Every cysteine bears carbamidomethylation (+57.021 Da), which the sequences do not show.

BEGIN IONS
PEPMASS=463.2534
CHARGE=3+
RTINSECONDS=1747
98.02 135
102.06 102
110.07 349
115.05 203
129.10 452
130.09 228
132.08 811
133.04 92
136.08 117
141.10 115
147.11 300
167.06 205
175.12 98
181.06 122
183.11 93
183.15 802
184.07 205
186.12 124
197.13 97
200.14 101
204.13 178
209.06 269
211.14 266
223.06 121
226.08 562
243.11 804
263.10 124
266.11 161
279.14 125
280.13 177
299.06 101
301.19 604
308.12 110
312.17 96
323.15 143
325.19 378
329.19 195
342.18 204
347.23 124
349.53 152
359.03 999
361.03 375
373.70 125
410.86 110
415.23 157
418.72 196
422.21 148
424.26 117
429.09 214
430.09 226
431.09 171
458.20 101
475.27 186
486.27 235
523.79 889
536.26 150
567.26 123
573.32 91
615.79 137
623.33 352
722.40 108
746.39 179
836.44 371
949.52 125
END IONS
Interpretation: NQVPINVHANPGK, 0.99
Modified residues: none
Formula: C60H98N20O18
Assigned peaks: 147.11 y1 | 204.13 y2 | 301.19 y3 | 415.23 y4 | 486.27 y5 | 623.33 y6 | 312.17 y6^2 | 722.40 y7 | 836.44 y8 | 418.72 y8^2 | 949.52 y9 | 475.27 y9^2 | 523.79 y10^2 | 349.53 y10^3 | 573.32 y11^2 | 243.11 b2 | 342.18 b3 | 129.10 y1-H2O | 130.09 y1-NH3 | 186.12 y2-H2O | 226.08 b2-NH3 | 323.15 internal HAN | 325.19 internal QVP | 422.21 internal NVHA | 424.26 internal VPIN | 110.07 immonium H

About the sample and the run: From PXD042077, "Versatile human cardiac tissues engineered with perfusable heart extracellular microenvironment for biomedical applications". The sample was taken from Sus scrofa domesticus. Conditions of this sample: material: decellularized heart extracellular matrix hydrogel. The protein sample was treated with trypsin for digestion. Spectra from Q Exactive HF, fragmentation method HCD.